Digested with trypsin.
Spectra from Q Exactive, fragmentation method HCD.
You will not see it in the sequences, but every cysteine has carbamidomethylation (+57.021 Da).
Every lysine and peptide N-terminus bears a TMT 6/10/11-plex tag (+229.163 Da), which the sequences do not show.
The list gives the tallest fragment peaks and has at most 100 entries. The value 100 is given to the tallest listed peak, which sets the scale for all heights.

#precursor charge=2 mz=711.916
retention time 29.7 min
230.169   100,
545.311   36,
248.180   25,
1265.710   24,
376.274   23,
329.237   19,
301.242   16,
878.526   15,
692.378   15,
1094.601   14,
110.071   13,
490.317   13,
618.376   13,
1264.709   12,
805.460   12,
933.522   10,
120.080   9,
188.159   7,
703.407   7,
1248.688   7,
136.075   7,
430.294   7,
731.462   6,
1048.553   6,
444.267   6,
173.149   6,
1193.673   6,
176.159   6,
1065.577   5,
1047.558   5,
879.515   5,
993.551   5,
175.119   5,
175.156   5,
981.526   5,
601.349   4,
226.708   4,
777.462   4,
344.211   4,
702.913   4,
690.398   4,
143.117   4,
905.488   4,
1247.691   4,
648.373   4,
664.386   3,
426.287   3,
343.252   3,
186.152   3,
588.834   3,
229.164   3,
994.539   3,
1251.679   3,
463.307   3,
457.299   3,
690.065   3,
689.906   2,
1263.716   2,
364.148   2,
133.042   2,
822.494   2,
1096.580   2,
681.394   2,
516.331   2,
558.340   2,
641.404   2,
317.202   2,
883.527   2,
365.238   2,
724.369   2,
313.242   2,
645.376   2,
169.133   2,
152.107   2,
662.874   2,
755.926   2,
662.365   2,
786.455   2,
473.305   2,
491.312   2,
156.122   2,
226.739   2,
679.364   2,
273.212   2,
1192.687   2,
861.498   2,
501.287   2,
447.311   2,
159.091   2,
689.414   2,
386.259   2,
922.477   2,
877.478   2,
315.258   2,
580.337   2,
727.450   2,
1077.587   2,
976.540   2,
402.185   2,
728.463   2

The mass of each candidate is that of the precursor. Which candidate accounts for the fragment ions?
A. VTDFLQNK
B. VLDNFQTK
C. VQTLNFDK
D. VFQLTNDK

VTDFLQNK, option A.

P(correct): 99%
Ion assignments: {"F immonium": 120.080, "intact tag": 230.169, "a1": 301.242, "b1": 329.237, "internal TDF": 364.148, "y1": 376.274, "y2": 490.317, "y2 M+1": 491.312, "b3": 545.311, "y3-NH3": 601.349, "y3": 618.376, "a4": 664.386, "b4": 692.378, "prec-H2O++": 702.913, "prec-NH3++": 703.407, "y4": 731.462, "a5": 777.462, "b5": 805.460, "y5-NH3": 861.498, "y5": 878.526, "b6": 933.522, "y6": 993.551, "y6 M+1": 994.539, "b7": 1047.558, "b7 M+1": 1048.553, "y7": 1094.601}